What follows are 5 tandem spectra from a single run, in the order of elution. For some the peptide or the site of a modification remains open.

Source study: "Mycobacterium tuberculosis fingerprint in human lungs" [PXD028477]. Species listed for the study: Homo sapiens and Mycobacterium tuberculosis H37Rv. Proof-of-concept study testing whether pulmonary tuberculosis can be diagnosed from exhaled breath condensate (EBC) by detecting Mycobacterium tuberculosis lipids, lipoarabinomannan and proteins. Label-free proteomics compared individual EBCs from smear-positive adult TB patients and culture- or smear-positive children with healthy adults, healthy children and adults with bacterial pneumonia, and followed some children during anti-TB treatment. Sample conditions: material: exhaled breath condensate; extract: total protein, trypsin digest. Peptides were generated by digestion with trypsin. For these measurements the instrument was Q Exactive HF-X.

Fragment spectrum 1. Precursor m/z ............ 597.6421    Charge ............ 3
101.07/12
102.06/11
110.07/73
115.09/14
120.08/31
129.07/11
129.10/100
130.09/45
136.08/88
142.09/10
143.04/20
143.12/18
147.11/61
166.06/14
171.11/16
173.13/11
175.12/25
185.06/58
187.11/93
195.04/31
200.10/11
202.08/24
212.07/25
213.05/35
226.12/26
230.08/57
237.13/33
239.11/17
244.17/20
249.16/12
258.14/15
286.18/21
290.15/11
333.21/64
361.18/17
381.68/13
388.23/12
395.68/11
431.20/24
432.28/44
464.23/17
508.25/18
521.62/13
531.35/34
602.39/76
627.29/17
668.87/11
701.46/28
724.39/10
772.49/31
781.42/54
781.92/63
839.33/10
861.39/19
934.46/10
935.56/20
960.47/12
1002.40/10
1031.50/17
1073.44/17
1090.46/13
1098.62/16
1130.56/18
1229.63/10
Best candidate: DNPQTHYYAVAVVK[Carboxymethyl]K (prob. 0.75); or something else (prob. 0.25)
Peak labels:
m/z 147.11: y1
m/z 333.21: y2
m/z 432.28: y3
m/z 531.35: y4
m/z 602.39: y5
m/z 701.46: y6
m/z 772.49: y7
m/z 935.56: y8
m/z 1098.62: y9
m/z 668.87: y11++
m/z 781.42: y13++
m/z 230.08: b2
m/z 1090.46: b9
m/z 129.10: y1-H2O
m/z 130.09: y1-NH3
m/z 724.39: y12-NH3++
m/z 212.07: b2-H2O
m/z 213.05: b2-NH3
m/z 839.33: b7-NH3
m/z 1002.40: b8-NH3
m/z 1073.44: b9-NH3
m/z 202.08: a2
m/z 143.12: AV-CO internal
m/z 171.11: AV internal
m/z 226.12: PQ internal
m/z 239.11: TH internal
m/z 286.18: VK[Carboxymethyl] internal
m/z 464.23: PQTH internal
m/z 627.29: PQTHY internal
m/z 101.07: imm Q
m/z 110.07: imm H
m/z 136.08: imm Y
m/z 781.92: y13++ 13C

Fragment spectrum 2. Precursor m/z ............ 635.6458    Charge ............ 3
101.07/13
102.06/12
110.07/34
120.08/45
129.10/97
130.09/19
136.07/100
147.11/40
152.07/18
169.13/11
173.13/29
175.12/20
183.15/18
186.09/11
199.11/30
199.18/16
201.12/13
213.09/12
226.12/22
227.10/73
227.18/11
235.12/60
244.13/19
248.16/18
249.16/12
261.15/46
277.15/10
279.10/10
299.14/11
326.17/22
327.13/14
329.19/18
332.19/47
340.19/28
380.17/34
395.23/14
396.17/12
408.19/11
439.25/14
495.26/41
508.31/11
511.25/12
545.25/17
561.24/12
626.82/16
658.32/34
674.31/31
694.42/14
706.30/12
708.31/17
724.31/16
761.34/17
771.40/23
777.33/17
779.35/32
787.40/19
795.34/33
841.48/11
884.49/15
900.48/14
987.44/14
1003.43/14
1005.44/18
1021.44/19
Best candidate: HPYFYAP[Oxidation]ELLYYANK (prob. 0.40); or HP[Oxidation]YFYAPELLYYANK (prob. 0.05); or H[Oxidation]PYFYAPELLYYANK (prob. 0.05); or something else (prob. 0.50)
Peak labels (first sequence):
m/z 147.11: y1
m/z 261.15: y2
m/z 332.19: y3
m/z 495.26: y4
m/z 658.32: y5
m/z 771.40: y6
m/z 884.49: y7
m/z 235.12: b2
m/z 545.25: b4
m/z 708.31: b5
m/z 779.35: b6
m/z 1021.44: b8
m/z 129.10: y1-H2O
m/z 130.09: y1-NH3
m/z 244.13: y2-NH3
m/z 380.17: b3-H2O
m/z 761.34: b6-H2O
m/z 1003.43: b8-H2O
m/z 186.09: AN internal
m/z 199.18: LL-CO internal
m/z 227.18: LL internal
m/z 249.16: LY-CO internal
m/z 277.15: LY internal
m/z 299.14: YY-CO internal
m/z 327.13: YY internal
m/z 408.19: PYF internal
m/z 511.25: LYYA internal
m/z 102.06: imm E
m/z 110.07: imm H
m/z 120.08: imm F
m/z 136.07: imm Y

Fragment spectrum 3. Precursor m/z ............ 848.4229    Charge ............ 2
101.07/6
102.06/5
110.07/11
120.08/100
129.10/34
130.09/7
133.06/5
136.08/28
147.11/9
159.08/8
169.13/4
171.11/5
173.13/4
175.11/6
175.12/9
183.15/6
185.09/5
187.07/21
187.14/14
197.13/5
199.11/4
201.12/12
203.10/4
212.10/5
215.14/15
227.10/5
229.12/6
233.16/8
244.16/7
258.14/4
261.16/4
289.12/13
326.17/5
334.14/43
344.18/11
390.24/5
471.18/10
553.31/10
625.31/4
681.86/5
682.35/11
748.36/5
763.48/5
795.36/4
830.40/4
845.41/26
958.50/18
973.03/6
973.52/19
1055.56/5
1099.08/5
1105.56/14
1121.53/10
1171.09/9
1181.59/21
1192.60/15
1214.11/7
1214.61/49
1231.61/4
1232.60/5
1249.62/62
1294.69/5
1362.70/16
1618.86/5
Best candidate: unidentified

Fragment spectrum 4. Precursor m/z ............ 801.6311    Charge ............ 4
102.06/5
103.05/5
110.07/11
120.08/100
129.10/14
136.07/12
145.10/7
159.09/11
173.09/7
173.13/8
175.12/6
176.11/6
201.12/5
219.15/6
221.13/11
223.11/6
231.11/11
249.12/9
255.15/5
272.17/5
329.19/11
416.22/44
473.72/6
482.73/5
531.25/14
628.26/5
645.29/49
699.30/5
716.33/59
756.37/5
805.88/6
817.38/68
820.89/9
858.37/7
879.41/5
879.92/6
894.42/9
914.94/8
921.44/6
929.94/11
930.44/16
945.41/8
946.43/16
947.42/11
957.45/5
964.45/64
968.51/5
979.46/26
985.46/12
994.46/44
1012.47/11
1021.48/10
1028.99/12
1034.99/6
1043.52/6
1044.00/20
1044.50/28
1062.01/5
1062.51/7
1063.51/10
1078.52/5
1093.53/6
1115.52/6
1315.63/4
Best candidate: SYWK[Hex]SLGISPFHEFAEVVFTANDSGPR (prob. 0.40); or something else (prob. 0.60)
Peak labels:
m/z 175.12: y1
m/z 272.17: y2
m/z 329.19: y3
m/z 416.22: y4
m/z 531.25: y5
m/z 645.29: y6
m/z 716.33: y7
m/z 817.38: y8
m/z 964.45: y9
m/z 482.73: y9++
m/z 1063.51: y10
m/z 921.44: b14++
m/z 1021.48: b16++
m/z 255.15: y2-NH3
m/z 628.26: y6-NH3
m/z 699.30: y7-NH3
m/z 946.43: y9-H2O
m/z 947.42: y9-NH3
m/z 473.72: y9-H2O++
m/z 879.41: y16-H2O++
m/z 1012.47: b16-H2O++
m/z 1062.01: b17-H2O++
m/z 1062.51: b17-NH3++
m/z 223.11: a2
m/z 145.10: TA-CO internal
m/z 173.09: TA internal
m/z 173.13: SL-CO internal
m/z 201.12: SL internal
m/z 221.13: FT-CO internal
m/z 231.11: FT-H2O internal
m/z 249.12: FT internal
m/z 102.06: imm E
m/z 110.07: imm H
m/z 120.08: imm F
m/z 136.07: imm Y
m/z 159.09: imm W
m/z 879.92: y16-H2O++ 13C

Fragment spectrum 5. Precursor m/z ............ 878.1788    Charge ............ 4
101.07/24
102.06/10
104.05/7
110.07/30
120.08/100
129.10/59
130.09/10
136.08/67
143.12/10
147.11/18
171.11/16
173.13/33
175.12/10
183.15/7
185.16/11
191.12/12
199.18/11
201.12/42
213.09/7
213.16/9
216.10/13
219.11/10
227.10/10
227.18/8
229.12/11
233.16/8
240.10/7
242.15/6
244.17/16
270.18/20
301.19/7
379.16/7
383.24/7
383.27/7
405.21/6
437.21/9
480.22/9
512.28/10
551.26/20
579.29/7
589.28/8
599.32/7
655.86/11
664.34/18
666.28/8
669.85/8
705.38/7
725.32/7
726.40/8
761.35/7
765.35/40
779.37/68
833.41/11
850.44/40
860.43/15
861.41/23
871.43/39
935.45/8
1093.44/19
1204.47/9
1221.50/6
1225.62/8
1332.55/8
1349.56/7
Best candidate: DLGEEHFKGLVLIAFSQYLQQC[Cysteinyl]PFDEHVK (prob. 0.40); or something else (prob. 0.60)
Peak labels:
m/z 147.11: y1
m/z 383.24: y3
m/z 512.28: y4
m/z 871.43: y7
m/z 1093.44: y8
m/z 1221.50: y9
m/z 1349.56: y10
m/z 229.12: b2
m/z 1225.62: b11
m/z 669.85: b12++
m/z 726.40: b13++
m/z 129.10: y1-H2O
m/z 130.09: y1-NH3
m/z 1204.47: y9-NH3
m/z 1332.55: y10-NH3
m/z 666.28: y10-H2O++
m/z 201.12: a2
m/z 270.18: GLV internal
m/z 379.16: SQY internal
m/z 383.27: GLVL internal
m/z 405.21: QYL internal
m/z 725.32: PFDEHV internal
m/z 101.07: imm Q
m/z 102.06: imm E
m/z 110.07: imm H
m/z 120.08: imm F
m/z 136.08: imm Y